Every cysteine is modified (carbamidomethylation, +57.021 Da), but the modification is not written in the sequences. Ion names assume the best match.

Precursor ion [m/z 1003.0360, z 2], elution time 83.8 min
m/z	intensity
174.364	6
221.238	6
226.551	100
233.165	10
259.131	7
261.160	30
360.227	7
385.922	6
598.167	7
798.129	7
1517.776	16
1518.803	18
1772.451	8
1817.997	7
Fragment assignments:
233.17 a_2
261.16 b_2
360.23 b_3
1517.78 y_13
Rank 1: IFVQPNTFIENDEVVLK - uncertain
Measured neutral mass: 2004.057 Da

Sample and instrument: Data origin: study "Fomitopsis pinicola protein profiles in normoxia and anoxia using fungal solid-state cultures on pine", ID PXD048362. The biological source of the sample is Fomitopsis pinicola. Digested with trypsin. MS instrument: Orbitrap Exploris 480.